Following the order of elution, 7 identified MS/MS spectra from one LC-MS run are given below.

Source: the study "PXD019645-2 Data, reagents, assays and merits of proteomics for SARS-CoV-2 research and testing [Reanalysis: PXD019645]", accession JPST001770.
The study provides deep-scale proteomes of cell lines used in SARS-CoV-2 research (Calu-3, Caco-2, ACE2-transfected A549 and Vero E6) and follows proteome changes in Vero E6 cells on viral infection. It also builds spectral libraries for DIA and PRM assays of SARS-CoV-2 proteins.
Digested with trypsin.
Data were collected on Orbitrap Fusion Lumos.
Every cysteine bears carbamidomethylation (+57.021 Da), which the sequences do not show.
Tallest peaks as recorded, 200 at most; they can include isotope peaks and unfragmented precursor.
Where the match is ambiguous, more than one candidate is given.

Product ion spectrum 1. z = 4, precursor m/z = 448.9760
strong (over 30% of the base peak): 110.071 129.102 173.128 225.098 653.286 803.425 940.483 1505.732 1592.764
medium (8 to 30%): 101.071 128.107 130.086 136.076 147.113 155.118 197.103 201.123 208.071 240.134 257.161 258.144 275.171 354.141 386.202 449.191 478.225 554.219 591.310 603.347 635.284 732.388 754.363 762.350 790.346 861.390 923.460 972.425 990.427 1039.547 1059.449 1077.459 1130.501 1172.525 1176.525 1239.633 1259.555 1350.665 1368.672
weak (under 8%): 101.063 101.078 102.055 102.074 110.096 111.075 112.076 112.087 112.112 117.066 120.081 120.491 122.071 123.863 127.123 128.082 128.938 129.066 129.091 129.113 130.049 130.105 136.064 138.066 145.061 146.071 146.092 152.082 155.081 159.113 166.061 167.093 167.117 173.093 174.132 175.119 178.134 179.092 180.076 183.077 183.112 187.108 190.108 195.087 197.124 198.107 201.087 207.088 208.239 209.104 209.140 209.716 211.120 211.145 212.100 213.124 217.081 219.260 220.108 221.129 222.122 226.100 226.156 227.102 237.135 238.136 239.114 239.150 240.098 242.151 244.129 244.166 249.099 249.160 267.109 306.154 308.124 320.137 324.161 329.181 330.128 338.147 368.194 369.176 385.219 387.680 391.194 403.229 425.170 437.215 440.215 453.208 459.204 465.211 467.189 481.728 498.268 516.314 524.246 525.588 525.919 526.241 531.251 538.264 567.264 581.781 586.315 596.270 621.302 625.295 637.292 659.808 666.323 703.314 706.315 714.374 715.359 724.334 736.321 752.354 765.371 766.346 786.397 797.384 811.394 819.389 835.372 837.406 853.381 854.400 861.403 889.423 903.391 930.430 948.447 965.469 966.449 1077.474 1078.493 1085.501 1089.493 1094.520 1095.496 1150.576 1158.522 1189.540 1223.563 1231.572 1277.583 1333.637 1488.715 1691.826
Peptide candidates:
- TVSHEAEVHAESLQQK (confidence 0.99)
Modifications: none
Chemical formula: C75H121N23O28
Precursor error: -0.1 ppm
Intensity explained: 57%
Annotation:
101.071,imm(Q)
102.055,imm(E)
102.074,imm(Q) 13C
110.071,imm(H)
111.075,imm(H) 13C
129.102,y1-H2O
130.086,y1-NH3
147.113,y1
159.113,int(VS-CO)
173.093,int(EA-CO)
173.128,a2
174.132,a2 13C
183.077,int(EA-H2O)
183.112,b2-H2O
187.108,int(VS)
197.103,int(SH-CO)
198.107,int(SH-CO) 13C
201.087,int(EA)
201.123,b2
207.088,int(SH-H2O)
209.104,int(HA)
209.140,int(VH-CO)
217.081,int(ES)
225.098,int(SH)
226.100,int(SH) 13C
227.102,int(SH) 13C2
237.135,int(VH)
238.136,int(VH) 13C
239.114,int(HE-CO)
242.151,int(LQ)
249.099,int(HE-H2O)
257.161,y2-H2O
258.144,y2-NH3
267.109,int(HE)
275.171,y2
320.137,int(HEA-H2O)
329.181,int(SLQ)
330.128,int(EAE)
338.147,int(HEA)
354.141,int(SHE)
385.219,y3-H2O
386.202,y3-NH3
403.229,y3
437.215,int(AEVH)
453.208,int(VSHE)
467.189,int(HEAE)
516.314,y4
531.251,b10^2
586.315,y5-NH3
603.347,y5
625.295,b6
714.374,y6-H2O
715.359,y6-NH3
732.388,y6
736.321,b7-H2O
786.397,y7-NH3
803.425,y7
923.460,y8-NH3
940.483,y8
1039.547,y9
1150.576,y10-H2O
1172.525,b11-H2O
1239.633,y11
1259.555,b12-H2O
1277.583,b12
1350.665,y12-H2O
1368.672,y12
1488.715,y13-NH3
1505.732,y13
1592.764,y14
1691.826,y15

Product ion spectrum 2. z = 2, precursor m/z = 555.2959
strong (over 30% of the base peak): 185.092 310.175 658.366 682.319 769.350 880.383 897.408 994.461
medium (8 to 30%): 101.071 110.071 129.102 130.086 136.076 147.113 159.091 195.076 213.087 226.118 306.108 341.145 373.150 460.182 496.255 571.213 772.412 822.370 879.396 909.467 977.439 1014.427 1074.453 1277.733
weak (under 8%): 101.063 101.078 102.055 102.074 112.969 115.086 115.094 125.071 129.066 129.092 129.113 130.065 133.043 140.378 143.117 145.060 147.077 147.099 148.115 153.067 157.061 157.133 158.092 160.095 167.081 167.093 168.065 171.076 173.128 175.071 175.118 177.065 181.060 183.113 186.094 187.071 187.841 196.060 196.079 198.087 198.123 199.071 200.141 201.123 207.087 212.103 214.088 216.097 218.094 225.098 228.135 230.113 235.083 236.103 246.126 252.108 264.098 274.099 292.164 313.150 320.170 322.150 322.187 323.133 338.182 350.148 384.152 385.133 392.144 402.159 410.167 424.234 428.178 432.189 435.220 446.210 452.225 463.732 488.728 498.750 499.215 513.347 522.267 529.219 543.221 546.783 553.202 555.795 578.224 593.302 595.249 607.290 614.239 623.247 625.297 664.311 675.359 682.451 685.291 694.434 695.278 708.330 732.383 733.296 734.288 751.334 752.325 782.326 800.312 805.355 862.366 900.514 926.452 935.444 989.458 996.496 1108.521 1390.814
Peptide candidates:
- ISHNPWSLR (confidence 0.90)
Modifications: none
Chemical formula: C50H76N16O13
Precursor error: -0.5 ppm
Intensity explained: 11%
Annotation:
110.071,imm(H)
129.113,imm(R)
158.092,y1-NH3
159.091,imm(W)
160.095,imm(W) 13C
173.128,a2
175.118,y1
183.113,b2-H2O
201.123,b2
320.170,b3-H2O
338.182,b3
452.225,b4
498.750,y8^2
546.783,prec-NH3^2
658.366,y5
772.412,y6
805.355,b7-NH3
909.467,y7
996.496,y8

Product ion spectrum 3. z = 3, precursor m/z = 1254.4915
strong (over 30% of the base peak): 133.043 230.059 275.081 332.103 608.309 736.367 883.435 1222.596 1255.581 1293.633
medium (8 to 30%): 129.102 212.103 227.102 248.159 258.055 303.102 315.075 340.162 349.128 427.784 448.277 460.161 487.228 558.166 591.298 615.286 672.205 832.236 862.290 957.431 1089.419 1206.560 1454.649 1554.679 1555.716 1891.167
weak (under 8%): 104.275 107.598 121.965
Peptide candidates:
- CNGQDNCGDGEDERDCPEVTCAPNQFQCSITK (confidence 0.90)
Modifications: only the fixed ones
Chemical formula: C145H225N47O61S5
Precursor error: -0.7 ppm
Intensity explained: 73%
Annotation:
129.102,y1-H2O
133.043,a1
212.103,int(PN)
227.102,int(PE)
248.159,y2
258.055,b2-NH3
275.081,b2
315.075,b3-NH3
332.103,b3
340.162,int(PNQ)
448.277,y4
460.161,b4
487.228,int(PNQF)
558.166,b5-NH3
608.309,y5
615.286,int(PNQFQ)
672.205,b6-NH3
736.367,y6
832.236,b7-NH3
883.435,y7
1222.596,y10
1293.633,y11

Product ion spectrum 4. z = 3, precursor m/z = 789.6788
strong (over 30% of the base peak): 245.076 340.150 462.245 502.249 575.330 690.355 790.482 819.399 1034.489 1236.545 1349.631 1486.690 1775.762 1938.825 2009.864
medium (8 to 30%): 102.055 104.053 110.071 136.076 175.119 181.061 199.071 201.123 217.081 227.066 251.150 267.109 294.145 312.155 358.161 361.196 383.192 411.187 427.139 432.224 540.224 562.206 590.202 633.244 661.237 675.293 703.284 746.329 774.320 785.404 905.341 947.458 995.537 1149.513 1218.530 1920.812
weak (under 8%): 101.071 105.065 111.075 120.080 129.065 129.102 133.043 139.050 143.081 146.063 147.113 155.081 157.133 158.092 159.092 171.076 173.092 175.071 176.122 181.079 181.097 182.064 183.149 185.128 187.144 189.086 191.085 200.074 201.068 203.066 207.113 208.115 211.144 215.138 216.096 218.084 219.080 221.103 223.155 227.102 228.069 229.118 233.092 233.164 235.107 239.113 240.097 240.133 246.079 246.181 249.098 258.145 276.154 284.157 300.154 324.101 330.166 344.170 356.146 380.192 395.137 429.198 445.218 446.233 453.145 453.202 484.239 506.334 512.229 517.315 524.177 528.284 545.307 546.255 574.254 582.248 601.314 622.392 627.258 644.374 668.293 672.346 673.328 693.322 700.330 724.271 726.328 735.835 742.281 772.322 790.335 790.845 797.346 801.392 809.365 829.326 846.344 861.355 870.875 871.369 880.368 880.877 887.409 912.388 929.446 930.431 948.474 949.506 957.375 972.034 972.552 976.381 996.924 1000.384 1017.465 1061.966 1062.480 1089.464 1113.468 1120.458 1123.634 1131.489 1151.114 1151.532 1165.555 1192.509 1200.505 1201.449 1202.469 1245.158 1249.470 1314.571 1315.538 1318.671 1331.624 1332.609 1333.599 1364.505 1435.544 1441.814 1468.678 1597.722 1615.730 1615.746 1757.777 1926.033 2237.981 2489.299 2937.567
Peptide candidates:
- EDLAYCEHLSDSQEDITWR (confidence 0.99)
Modifications: only the fixed ones
Chemical formula: C100H147N27O38S
Precursor error: +1.0 ppm
Intensity explained: 65%
Annotation:
101.071,imm(Q)
102.055,a1
110.071,imm(H)
111.075,imm(H) 13C
133.043,imm(C(cam))
136.076,imm(Y)
157.133,int(LA-CO)
158.092,y1-NH3
159.092,imm(W)
175.071,int(SD-CO)
175.119,y1
176.122,y1 13C
185.128,int(LA)
187.144,int(IT-CO)
201.123,int(LS)
203.066,int(SD)
207.113,int(AY-CO)
208.115,int(AY-CO) 13C
215.138,int(IT)
216.096,int(SQ)
217.081,a2
218.084,a2 13C
223.155,int(HL-CO)
227.066,b2-H2O
228.069,b2-H2O 13C
229.118,int(DL)
235.107,int(AY)
239.113,int(EH-CO)
245.076,b2
246.079,b2 13C
249.098,int(EH-H2O)
251.150,int(HL)
267.109,int(EH)
300.154,int(DLA)
324.101,int(YC)
330.166,a3
340.150,b3-H2O
344.170,y2-NH3
358.161,b3
361.196,y2
380.192,int(EHL)
395.137,int(AYC)
411.187,b4-H2O
427.139,int(CEH)
429.198,b4
445.218,y3-NH3
453.145,int(YCE)
462.245,y3
524.177,int(AYCE)
540.224,int(CEHL)
574.254,b5-H2O
575.330,y4
590.202,int(YCEH)
672.346,y5-H2O
673.328,y5-NH3
690.355,y5
801.392,y6-H2O
819.399,y6
929.446,y7-H2O
930.431,y7-NH3
947.458,y7
996.924,y16-NH3^2
1000.384,b8-H2O
1017.465,y8-NH3
1034.489,y8
1113.468,b9-H2O
1149.513,y9
1200.505,b10-H2O
1236.545,y10
1331.624,y11-H2O
1332.609,y11-NH3
1349.631,y11
1468.678,y12-H2O
1486.690,y12
1597.722,y13-H2O
1615.730,y13
1775.762,y14
1920.812,y15-H2O
1938.825,y15
2009.864,y16
2237.981,y18

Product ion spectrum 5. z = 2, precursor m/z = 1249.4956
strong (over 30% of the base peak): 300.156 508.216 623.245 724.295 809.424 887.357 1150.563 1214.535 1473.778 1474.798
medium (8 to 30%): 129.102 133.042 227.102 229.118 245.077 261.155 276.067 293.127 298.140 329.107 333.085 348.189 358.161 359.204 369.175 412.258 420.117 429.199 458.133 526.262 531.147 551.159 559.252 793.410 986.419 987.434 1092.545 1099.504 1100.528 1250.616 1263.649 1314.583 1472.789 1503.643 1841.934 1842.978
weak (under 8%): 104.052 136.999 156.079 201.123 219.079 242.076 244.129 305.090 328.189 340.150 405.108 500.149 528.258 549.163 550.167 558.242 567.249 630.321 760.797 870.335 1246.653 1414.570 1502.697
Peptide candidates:
- MSGCDESTEGMVDIVYTDCSNK (confidence 0.99)
Modifications: only the fixed ones
Chemical formula: C98H156N26O42S4
Precursor error: +0.5 ppm
Intensity explained: 40%
Annotation:
104.052,imm(M)
129.102,y1-H2O
133.042,imm(C(cam))
219.079,b2
244.129,y2-NH3
261.155,y2
305.090,int(SGC)
333.085,int(GCD)
348.189,y3
405.108,int(CDE)
420.117,int(SGCD)
508.216,y4
551.159,b5
623.245,y5
724.295,y6
870.335,y7-NH3
887.357,y7
986.419,y8
1099.504,y9
1214.535,y10

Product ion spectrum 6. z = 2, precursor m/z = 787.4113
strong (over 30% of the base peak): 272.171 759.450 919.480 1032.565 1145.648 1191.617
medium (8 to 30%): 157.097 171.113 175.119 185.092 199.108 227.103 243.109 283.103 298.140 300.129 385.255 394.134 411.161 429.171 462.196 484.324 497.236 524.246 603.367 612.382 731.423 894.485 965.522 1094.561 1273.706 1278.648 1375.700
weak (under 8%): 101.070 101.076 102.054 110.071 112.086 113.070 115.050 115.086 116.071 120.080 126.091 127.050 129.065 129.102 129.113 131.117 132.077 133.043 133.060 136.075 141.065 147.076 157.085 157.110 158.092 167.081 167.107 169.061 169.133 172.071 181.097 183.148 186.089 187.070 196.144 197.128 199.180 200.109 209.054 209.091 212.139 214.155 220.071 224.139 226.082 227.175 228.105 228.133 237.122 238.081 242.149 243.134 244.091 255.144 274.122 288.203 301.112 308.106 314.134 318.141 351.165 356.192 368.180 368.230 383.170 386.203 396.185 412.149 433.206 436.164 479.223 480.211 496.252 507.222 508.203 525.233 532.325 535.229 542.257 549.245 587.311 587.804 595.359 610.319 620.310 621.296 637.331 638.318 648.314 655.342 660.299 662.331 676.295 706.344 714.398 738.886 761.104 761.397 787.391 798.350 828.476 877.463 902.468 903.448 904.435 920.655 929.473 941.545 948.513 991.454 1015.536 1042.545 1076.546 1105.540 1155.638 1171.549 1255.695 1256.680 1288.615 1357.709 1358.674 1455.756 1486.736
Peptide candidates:
- EGNQLLCFQVLPR (confidence 0.99)
Modifications: only the fixed ones
Chemical formula: C69H112N20O20S
Precursor error: -0.1 ppm
Intensity explained: 58%
Annotation:
101.070,imm(Q)
102.054,a1
112.086,imm(R-NH3)
120.080,imm(F)
129.113,imm(R)
133.043,imm(C(cam))
157.110,y1-H2O
158.092,y1-NH3
169.061,b2-H2O
172.071,int(GN)
175.119,y1
187.070,b2
199.180,int(LL-CO)
214.155,int(QL-CO)
227.175,int(LL)
228.133,int(QV)
242.149,int(QL)
243.109,int(NQ)
255.144,y2-NH3
272.171,y2
274.122,int(LC)
283.103,b3-H2O
300.129,int(GNQ)
301.112,b3
308.106,int(CF)
356.192,int(NQL)
368.230,y3-NH3
385.255,y3
411.161,b4-H2O
412.149,b4-NH3
429.171,b4
436.164,int(CFQ)
484.324,y4
524.246,b5-H2O
525.233,b5-NH3
535.229,int(CFQV)
542.257,b5
549.245,int(LCFQ)
595.359,y5-NH3
612.382,y5
637.331,b6-H2O
638.318,b6-NH3
655.342,b6
759.450,y6
798.350,b7-NH3
919.480,y7
1015.536,y8-NH3
1032.565,y8
1145.648,y9
1171.549,b10-H2O
1256.680,y10-NH3
1273.706,y10

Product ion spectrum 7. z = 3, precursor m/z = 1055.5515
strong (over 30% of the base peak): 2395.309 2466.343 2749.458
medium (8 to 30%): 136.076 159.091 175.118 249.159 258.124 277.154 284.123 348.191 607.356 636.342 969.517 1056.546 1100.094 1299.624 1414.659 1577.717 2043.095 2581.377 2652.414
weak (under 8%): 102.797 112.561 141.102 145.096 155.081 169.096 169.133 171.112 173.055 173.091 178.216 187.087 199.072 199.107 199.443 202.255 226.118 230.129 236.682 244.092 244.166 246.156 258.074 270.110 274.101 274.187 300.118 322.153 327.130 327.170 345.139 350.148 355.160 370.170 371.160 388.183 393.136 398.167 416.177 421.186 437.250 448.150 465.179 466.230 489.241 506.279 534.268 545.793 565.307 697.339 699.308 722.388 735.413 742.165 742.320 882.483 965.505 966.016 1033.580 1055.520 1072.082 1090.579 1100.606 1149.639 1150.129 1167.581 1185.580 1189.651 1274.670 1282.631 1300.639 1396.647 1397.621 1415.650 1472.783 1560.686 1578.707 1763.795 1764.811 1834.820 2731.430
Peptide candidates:
- ATDGAPADAPVGVLGRPFPTPSPASLDVYVAR (confidence 0.99)
Modifications: none
Chemical formula: C142H222N38O44
Precursor error: +0.8 ppm
Intensity explained: 59%
Annotation:
136.076,imm(Y)
141.102,int(AP-CO)
145.096,a2
155.081,b2-H2O
169.096,int(AP)
171.112,int(LG)
173.055,int(DG)
173.091,b2
175.118,y1
199.107,int(PT)
226.118,int(GAP)
244.092,int(DGA)
246.156,y2
270.110,b3-H2O
274.101,int(TDG)
284.123,int(PAD)
327.130,b4-H2O
345.139,b4
355.160,int(APAD)
388.183,a5
398.167,b5-H2O
416.177,b5
545.793,y10^2
607.356,y5
722.388,y6
965.505,y18^2
1090.579,y10
1100.094,y21^2
1149.639,y22^2
1189.651,y23-NH3^2
1274.670,y12
1472.783,y14
2043.095,y19
2395.309,y23
2466.343,y24
2581.377,y25
2652.414,y26
2731.430,y27-H2O
2749.458,y27